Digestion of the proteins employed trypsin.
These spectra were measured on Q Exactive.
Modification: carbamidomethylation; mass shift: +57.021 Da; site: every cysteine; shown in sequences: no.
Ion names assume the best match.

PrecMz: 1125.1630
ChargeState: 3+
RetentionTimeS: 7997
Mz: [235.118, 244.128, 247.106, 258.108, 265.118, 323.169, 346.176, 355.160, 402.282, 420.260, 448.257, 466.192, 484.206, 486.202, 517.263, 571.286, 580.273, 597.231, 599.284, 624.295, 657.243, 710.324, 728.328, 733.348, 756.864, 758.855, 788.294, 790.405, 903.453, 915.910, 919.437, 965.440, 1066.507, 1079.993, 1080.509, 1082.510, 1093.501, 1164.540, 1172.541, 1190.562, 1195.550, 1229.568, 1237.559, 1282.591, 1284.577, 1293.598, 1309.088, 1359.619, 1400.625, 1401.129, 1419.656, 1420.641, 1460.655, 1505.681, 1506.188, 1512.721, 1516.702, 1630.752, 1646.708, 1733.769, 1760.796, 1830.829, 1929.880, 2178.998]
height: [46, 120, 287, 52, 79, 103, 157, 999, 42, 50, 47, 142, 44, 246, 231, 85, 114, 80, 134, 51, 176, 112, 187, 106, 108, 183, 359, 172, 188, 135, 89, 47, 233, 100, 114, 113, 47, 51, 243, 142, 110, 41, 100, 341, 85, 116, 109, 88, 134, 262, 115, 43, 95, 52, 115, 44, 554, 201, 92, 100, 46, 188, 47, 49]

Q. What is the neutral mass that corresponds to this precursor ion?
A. Take the m/z, subtract 1.00728, multiply what remains by 3, and you get 3372.467 Da.

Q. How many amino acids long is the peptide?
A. 29 residues.

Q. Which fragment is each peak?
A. [(355.160, "internal PEQ"), (1516.702, "y13"), (788.294, "b6"), (1282.591, "y11"), (486.202, "internal PEQM"), (1172.541, "y21^2"), (1066.507, "y9"), (517.263, "y4"), (1630.752, "y14"), (1830.829, "y16"), (903.453, "y8"), (728.328, "internal PEQMLE"), (758.855, "y13^2"), (657.243, "b5"), (915.910, "y16^2"), (599.284, "internal PEQML"), (1293.598, "y23^2"), (1419.656, "y12"), (710.324, "y12^2"), (1195.550, "y10"), (733.348, "y6"), (1079.993, "y19^2"), (1284.577, "y23-H2O^2"), (258.108, "internal EQ"), (965.440, "y17^2"), (1929.880, "y17"), (235.118, "internal PH")]

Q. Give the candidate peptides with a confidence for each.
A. [+42.0106]-MEPEQMLEGQTQVAENPHSEYGLTDNVER - highly likely, 90%
Another precursor seems to contribute: YTVPLPSPVQDSENLSGESGSFYEGTDDKVR, charge 3, m/z 1125.20; its peaks: b2 265.118, y3 402.282, y7 790.405, y9 1082.510, y10 1229.568, y13 1460.655